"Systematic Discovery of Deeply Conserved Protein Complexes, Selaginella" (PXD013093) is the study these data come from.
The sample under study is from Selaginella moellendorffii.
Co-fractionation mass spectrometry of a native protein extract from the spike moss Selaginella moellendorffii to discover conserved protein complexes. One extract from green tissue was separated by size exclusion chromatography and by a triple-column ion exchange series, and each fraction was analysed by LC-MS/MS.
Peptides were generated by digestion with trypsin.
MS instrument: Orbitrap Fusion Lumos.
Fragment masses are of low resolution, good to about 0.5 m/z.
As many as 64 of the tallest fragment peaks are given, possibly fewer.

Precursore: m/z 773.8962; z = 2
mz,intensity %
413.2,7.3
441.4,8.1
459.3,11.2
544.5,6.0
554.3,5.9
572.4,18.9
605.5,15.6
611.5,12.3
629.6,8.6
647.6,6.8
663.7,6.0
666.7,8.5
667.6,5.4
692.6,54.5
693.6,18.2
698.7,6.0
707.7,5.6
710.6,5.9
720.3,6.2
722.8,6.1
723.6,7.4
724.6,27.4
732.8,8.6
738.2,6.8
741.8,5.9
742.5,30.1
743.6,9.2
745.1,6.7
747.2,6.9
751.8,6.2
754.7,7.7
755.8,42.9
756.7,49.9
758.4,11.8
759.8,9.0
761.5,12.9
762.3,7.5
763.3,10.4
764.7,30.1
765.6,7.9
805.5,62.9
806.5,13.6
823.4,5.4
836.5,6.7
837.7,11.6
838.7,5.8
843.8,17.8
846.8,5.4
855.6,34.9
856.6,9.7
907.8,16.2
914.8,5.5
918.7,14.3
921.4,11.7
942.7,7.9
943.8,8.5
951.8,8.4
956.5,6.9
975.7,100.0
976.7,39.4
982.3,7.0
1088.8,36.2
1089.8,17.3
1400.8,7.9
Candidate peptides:
  EDDVIGLLSTEDIK [99%]
Monoisotopic mass: 1545.7774 Da; Mass error: +0.3 ppm; Intensity explained: 62%; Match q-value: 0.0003; Neutral mass: 1545.778 Da
Ion assignments: y9 975.7 | y7 805.5 | y6 692.6 | y9 iso1 976.7 | y10 1088.8 | b8 855.6 | parent-H2O²⁺ 764.7 | b7 742.5 | b7-H2O 724.6 | b5 572.4 | y6 iso1 693.6 | y10 iso1 1089.8 | y5 605.5 | y8 918.7 | y7 iso1 806.5 | b6-H2O 611.5 | b8-H2O 837.7 | b4 459.3 | b8 iso1 856.6 | b7 iso1 743.6 | b6 629.6 | b4-H2O 441.4 | b13 1400.8 | b9 942.7 | a5 544.5 | b5-H2O 554.3 | b8-H2O iso1 838.7